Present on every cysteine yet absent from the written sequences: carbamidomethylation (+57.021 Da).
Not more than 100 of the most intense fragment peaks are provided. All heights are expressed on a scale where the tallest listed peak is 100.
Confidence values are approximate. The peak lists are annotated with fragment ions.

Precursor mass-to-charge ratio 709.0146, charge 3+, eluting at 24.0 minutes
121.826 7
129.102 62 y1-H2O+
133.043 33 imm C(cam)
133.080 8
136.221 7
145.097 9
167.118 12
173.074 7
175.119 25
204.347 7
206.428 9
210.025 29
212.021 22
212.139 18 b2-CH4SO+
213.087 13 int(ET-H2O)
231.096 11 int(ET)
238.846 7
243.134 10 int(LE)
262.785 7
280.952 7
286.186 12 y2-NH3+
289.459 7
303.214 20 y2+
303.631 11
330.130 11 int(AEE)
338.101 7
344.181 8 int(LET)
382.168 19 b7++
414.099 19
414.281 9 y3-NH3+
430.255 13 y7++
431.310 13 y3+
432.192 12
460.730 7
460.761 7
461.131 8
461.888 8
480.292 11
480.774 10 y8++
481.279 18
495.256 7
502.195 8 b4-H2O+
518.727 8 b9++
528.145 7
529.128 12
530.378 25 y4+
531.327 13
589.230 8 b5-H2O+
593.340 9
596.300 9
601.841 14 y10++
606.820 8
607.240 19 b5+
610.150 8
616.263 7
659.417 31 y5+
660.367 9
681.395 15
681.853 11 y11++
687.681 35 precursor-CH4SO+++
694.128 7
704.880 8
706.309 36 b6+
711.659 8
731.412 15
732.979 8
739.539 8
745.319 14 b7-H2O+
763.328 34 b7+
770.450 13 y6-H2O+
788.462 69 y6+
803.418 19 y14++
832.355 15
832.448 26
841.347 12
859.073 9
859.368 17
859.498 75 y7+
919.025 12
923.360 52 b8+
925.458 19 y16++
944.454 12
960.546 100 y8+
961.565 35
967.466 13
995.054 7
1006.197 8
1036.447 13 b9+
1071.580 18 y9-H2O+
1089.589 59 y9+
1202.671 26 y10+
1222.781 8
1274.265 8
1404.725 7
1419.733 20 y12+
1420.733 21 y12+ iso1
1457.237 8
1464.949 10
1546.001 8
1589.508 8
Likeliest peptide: KM[Oxidation]EDSVGCLETAEEVKRK
Probability: 0.99
Molecular formula: C86H149N25O33S2 | Taxon: Homo sapiens | Precursor neutral mass: 2124.022 Da | Residues whose order the peaks leave open: K1-M2, E3-D4, R17-K18

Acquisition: Taxon: Homo sapiens. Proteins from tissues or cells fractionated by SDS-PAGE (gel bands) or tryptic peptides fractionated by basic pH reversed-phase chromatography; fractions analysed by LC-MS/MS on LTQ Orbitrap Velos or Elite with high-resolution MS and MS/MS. Sample conditions: clinical group: histologically normal; time: fetal; material: ovary; extract: basic reversed-phase peptide fractionation; method: basic reversed-phase fractionation, LTQ Orbitrap Elite; fraction: 22. The proteins were cleaved with trypsin. Fragmentation was carried out by HCD.